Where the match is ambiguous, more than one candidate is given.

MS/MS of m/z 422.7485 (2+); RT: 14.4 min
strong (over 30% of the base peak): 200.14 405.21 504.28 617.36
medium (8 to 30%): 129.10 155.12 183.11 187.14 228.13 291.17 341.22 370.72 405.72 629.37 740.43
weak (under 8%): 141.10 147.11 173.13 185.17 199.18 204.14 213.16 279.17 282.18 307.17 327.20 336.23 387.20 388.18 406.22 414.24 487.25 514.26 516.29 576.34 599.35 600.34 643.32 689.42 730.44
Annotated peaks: {"y1-H2O+": 129.10, "y1+": 147.11, "int(LV-CO)": 185.17, "a2+": 200.14, "y2+": 204.14, "int(LV)": 213.16, "b2+": 228.13, "y3+": 291.17, "int(LVN)": 327.20, "b3+": 341.22, "y4-H2O+": 387.20, "y4-NH3+": 388.18, "y4+": 405.21, "precursor-NH3++": 414.24, "y5-NH3+": 487.25, "y5+": 504.28, "y6-H2O+": 599.35, "y6-NH3+": 600.34, "y6+": 617.36, "y7+": 730.44}
Candidate: NLLVNSGK - high, 99%
Mods: none | Elemental formula: C36H65N11O12 | Theoretical neutral mass: 843.4814 Da | Precursor error: +1.2 ppm | Bonds covered: 7 of 7 | Organism: Methanococcus maripaludis | Stretches of unproven order: none

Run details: The study's record names Nitratidesulfovibrio vulgaris str. Hildenborough and Methanococcus maripaludis S2. Sample conditions: treatment: monoculture; material: whole cells; medium: CCMA medium, anaerobic, 37 °C; time: stationary phase. The peptides come from proteins digested with trypsin. The fragmentation method was HCD, and the measurements were made on Orbitrap Exploris 480.